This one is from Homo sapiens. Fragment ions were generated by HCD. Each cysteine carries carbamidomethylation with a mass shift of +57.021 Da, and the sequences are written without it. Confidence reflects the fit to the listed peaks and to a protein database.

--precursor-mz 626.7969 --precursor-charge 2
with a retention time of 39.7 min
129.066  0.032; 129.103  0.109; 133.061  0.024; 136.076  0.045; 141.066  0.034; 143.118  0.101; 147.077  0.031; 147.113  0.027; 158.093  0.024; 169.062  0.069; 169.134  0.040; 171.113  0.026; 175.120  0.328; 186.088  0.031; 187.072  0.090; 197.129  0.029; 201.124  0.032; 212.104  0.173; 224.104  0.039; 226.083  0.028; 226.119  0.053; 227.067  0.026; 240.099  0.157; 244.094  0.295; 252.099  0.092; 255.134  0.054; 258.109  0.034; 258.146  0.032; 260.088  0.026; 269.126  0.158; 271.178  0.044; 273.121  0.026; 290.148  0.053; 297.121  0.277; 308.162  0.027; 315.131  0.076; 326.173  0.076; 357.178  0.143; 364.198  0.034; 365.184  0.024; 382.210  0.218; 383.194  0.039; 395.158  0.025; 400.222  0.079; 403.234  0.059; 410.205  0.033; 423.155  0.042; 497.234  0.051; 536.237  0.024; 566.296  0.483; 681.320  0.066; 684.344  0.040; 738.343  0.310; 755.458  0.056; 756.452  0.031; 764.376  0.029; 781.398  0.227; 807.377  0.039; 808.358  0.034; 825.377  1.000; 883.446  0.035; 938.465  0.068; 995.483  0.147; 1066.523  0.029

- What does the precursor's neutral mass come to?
  1251.579 Da, the result of (m/z minus 1.00728) times 2.

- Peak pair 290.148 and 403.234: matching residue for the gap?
  Taking the difference yields 113.086, in agreement with leucine or isoleucine (L/I), residue mass 113.084.

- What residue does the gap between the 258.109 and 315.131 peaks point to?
  A gap of 57.022 fits glycine (G), residue mass 57.021.

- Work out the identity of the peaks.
  175.120 y(1) +R, 290.148 y(2) +D, 403.234 y(3) +I, 566.296 y(4) +Y, 681.320 y(5) +D, 738.343 y(6) +G, 825.377 y(7) +S, 938.465 y(8) +I, 995.483 y(9) +G, 1066.523 y(10) +A, 187.072 b(2) +EG, 258.109 b(3) +A, 315.131 b(4) +G, 158.093 y(1)-NH3, 273.121 y(2)-NH3, 808.358 y(7)-NH3, 169.062 b(2)-H2O, 240.099 b(3)-H2O, 297.121 b(4)-H2O, 410.205 b(5)-H2O, 497.234 b(6)-H2O, 129.066 GA internal, 143.118 GI-CO internal, 171.113 GI internal, 186.088 GAG internal, 201.124 IS internal, 258.146 GIS internal, 260.088 SGD internal, 423.155 SGDY internal, 136.076 Y immonium

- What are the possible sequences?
  EGAGISGDYIDR, almost certain

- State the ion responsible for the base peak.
  The ion y(7) accounts for m/z 825.377: the last 7 residues (SGDYIDR), charge 1+.